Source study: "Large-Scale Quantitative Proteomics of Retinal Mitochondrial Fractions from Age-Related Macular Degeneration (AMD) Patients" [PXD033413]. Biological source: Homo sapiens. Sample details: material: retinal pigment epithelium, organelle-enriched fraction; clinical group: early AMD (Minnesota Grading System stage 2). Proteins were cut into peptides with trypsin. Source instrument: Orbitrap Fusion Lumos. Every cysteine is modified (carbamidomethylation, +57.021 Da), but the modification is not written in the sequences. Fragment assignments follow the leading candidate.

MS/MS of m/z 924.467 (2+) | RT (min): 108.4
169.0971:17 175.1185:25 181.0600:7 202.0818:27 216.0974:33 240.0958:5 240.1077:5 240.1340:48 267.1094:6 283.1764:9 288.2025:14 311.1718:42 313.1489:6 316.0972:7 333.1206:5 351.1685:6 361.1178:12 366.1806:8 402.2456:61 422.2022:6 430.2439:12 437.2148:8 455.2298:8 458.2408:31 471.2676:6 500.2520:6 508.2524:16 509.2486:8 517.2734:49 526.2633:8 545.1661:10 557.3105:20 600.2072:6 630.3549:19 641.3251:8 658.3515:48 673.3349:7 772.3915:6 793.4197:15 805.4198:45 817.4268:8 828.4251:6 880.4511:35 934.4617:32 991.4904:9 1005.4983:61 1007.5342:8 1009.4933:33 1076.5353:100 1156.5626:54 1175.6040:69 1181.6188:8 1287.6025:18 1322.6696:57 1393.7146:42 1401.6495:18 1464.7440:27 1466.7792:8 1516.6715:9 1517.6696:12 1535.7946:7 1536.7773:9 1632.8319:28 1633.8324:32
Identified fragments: y1 +R at 175.1185; y2 +L at 288.2025; y6 at 658.3515; y7 +F at 805.4198; y8 +E at 934.4617; y9 +A at 1005.4983; y10 +A at 1076.5353; y11 +V at 1175.6040; y12 +F at 1322.6696; y13 +A at 1393.7146; y14 +A at 1464.7440; y15 +A at 1535.7946; y16 +P at 1632.8319; b2 +SQ at 216.0974; b3 +P at 313.1489; b6 +AAA at 526.2633; b7 +F at 673.3349; b8 +V at 772.3915; y6-NH3 at 641.3251; b4-H2O at 366.1806; b5-H2O at 437.2148; b6-H2O at 508.2524; internal-PA at 169.0971; internal-PAA at 240.1340; internal-PAAA at 311.1718; internal-PAAAF at 458.2408; internal-PAAAFV at 557.3105; y16 13C at 1633.8324
Peptide candidates:
1. SQPAAAFVAAEFP[Oxidation]GAELR: 70%
Precursor neutral mass: 1846.919 Da